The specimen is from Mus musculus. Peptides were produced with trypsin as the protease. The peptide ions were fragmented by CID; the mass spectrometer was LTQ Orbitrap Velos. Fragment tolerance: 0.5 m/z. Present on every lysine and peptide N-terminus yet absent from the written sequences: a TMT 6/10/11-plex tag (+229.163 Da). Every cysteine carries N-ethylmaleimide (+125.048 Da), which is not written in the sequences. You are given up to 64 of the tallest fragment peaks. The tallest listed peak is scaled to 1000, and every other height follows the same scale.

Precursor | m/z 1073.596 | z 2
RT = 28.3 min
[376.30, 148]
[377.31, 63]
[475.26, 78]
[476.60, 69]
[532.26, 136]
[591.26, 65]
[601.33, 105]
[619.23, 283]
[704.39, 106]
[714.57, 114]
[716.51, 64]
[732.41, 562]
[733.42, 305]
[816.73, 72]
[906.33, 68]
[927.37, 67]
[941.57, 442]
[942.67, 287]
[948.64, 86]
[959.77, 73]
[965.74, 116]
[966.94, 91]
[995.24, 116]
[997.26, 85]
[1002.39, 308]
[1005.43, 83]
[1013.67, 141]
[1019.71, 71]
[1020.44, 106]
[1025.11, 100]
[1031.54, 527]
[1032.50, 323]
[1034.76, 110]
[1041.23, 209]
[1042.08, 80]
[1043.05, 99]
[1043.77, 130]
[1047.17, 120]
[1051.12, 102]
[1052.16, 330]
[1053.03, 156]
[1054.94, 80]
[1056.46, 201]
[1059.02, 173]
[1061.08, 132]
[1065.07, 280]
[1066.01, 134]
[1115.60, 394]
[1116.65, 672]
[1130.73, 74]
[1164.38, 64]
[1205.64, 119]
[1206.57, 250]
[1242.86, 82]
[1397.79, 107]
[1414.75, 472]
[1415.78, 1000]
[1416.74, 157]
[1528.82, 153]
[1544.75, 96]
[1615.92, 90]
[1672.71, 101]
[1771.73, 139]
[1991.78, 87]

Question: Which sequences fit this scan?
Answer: SSQSLPSDSSPQLQVK (near certain)

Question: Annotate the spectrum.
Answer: 376.30 (y1 or a2); 475.26 (y2); 532.26 (b3); 591.26 (a4); 601.33 (b4-H2O); 619.23 (b4); 704.39 (a5); 716.51 (y4); 732.41 (b5); 733.42 (b5 isotope); 906.33 (y15-H2O 2+); 941.57 (y6); 942.67 (y6 isotope); 1031.54 (b8); 1032.50 (b8 isotope); 1115.60 (y8); 1205.64 (b10); 1397.79 (y11-NH3); 1414.75 (y11)

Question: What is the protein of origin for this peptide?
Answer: Synaptojanin-1 (Synj1, D3Z656), residues 1330 to 1345.

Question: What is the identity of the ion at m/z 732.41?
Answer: For m/z 732.41, the assignment is b5: the first 5 residues (SSQSL), charge 1+.

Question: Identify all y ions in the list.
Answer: y2, y4, y6, y8 and y11.